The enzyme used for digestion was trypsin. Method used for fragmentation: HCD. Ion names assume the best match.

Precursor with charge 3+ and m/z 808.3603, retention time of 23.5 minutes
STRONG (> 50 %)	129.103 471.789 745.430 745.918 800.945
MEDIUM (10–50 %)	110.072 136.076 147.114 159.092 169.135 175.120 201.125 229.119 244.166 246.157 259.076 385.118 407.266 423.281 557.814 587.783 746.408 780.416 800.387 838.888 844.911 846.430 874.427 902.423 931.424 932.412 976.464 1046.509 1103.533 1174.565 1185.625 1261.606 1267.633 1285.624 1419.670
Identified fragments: [(175.120, "y1 +R"), (246.157, "y2 +A"), (846.430, "y7"), (1046.509, "y9 +AE"), (1174.565, "y10 +Q"), (587.783, "y10^2"), (1261.606, "y11 +S"), (1419.670, "y13 +SA"), (844.911, "y16^2 +PTA"), (902.423, "y17^2 +D"), (259.076, "b2-H2O")]
Leading candidate: EM(ox)GSAQDPTASASQAEKEEVDAR
ID confidence: 90%
Elemental formula: C95H155N29O43S
Theoretical neutral mass: 2422.0554 Da
Precursor mass error: +1.5 ppm
Intensity explained: 23%
Cleavages seen: 9 of 22
Precursor neutral mass: 2422.059 Da
Order taken from the database: E1-Q6, P8-A10, S11-A12, A15-E16, K17-D21